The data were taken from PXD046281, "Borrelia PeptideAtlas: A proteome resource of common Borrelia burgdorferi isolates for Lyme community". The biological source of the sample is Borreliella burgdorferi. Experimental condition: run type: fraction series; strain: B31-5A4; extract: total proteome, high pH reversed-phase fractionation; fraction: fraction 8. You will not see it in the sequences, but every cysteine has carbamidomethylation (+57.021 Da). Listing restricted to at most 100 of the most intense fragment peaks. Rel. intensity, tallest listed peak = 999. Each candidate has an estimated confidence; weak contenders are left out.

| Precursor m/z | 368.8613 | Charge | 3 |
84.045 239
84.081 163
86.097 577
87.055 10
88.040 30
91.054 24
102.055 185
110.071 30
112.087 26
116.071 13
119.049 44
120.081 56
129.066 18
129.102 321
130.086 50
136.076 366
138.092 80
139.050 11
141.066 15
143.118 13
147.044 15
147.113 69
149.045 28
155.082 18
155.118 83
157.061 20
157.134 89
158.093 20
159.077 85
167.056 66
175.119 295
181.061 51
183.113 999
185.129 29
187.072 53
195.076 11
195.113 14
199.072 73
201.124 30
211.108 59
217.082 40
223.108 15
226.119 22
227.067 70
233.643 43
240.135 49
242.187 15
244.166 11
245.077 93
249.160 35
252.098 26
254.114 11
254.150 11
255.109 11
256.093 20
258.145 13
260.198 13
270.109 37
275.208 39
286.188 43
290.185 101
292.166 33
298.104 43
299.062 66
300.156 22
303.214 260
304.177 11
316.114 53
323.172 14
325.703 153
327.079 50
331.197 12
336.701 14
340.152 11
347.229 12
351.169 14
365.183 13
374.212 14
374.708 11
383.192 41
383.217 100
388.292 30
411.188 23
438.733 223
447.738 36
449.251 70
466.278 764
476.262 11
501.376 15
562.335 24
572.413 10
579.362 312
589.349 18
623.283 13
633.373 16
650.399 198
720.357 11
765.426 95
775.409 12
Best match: (-18.01)-EVEDALYKR
Probability: 0.99
Share of listed intensity explained: 76% | Cleavages seen: 7 of 8 | Precursor neutral mass: 1103.562 Da | Order taken from the database: E1-V2
Identified fragments:
mz,ion
84.05,a1
84.08,K-NH3 immonium
86.10,L/I immonium
88.04,D immonium
102.06,E immonium
112.09,R-NH3 immonium
136.08,Y immonium
157.13,int(AL-CO)
158.09,y1-NH3
159.08,int(DA-CO)
175.12,y1
183.11,a2
185.13,int(AL)
187.07,int(DA)
211.11,b2
217.08,int(ED-CO)
227.07,int(ED-H2O)
233.64,y3^2+
245.08,int(ED)
286.19,y2-NH3
290.19,y4^2+
292.17,int(YK)
298.10,int(EDA-H2O)
300.16,int(DAL)
303.21,y2
316.11,int(EDA)
325.70,y5^2+
340.15,b3
374.21,y6-H2O^2+
374.71,y6-NH3^2+
383.22,y6^2+
438.73,y7-H2O^2+
447.74,y7^2+
449.25,y3-NH3
466.28,y3
562.34,y4-NH3
579.36,y4
633.37,y5-NH3
650.40,y5
765.43,y6